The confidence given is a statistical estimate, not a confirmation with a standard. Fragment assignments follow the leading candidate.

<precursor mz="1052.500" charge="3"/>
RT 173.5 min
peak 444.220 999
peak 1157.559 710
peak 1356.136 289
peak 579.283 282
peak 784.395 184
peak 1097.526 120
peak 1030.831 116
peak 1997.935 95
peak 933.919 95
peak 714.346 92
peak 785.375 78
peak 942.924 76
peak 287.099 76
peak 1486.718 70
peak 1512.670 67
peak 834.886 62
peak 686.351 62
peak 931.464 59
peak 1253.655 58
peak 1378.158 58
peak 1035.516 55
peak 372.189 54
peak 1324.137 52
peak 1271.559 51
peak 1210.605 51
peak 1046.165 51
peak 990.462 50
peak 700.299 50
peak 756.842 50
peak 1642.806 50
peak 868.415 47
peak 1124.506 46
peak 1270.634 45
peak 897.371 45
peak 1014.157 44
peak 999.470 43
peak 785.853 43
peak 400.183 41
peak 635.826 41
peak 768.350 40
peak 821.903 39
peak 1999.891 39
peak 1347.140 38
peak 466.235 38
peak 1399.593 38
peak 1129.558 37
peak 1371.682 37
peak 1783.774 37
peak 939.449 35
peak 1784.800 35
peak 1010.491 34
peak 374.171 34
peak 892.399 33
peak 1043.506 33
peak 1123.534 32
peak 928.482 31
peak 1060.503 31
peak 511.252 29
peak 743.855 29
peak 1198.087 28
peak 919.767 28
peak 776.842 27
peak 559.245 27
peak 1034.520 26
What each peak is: none made
Peptide candidates: unassigned

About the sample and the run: The proteins were cleaved with trypsin. Mass spectrometer Q Exactive, fragmentation HCD.